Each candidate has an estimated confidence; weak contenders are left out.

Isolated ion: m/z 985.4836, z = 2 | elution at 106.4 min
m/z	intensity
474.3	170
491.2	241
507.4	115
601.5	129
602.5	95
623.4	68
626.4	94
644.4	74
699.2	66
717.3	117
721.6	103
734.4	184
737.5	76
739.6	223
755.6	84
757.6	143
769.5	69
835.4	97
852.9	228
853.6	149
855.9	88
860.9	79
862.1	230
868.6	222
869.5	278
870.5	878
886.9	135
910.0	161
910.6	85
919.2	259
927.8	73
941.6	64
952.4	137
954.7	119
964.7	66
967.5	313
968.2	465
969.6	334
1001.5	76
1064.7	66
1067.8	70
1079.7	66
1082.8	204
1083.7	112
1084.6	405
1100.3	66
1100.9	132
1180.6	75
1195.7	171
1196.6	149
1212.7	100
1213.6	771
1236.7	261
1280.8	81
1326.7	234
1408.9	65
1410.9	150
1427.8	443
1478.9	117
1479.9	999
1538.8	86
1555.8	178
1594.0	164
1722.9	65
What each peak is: y4-NH3 = 474.3; y4 = 491.2; b6-H2O = 626.4; b6 = 644.4; y6-NH3 = 717.3; y6 = 734.4; b7-H2O = 739.6; b7 = 757.6; y13-H2O^2 = 769.5; b15^2 = 862.1; b8-H2O = 868.6; b8-NH3 or y15-H2O^2 = 869.5; y7 = 870.5; b16^2 = 919.2; y8 = 969.6; b10-H2O = 1082.8; b10-H2O 13C = 1083.7; y9 = 1084.6; y10-H2O = 1195.7; y10 = 1213.6; b11 = 1236.7; y11 = 1326.7; y12 = 1427.8; b13 = 1479.9; y13-NH3 = 1538.8; y13 = 1555.8; b14 = 1594.0; b15 = 1722.9
Plausible peptides: {"LTSIQTLEDVK[+8.0142]GWNEND": "99%"}
Elemental formula: C78[13C]6H132N20[15N]2O32
Theoretical neutral mass: 1968.9520 Da
Precursor mass error: +0.3 ppm
Intensity explained: 64%
Bond coverage: 12 of 16
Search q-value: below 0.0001
Order taken from the database: L1-I4, G12-W13

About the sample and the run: The origin of the sample is Staphylococcus aureus subsp. aureus str. Newman. Proteolytic enzyme: trypsin. Fragmentation mode: CID. Fragment tolerance: 0.5 m/z.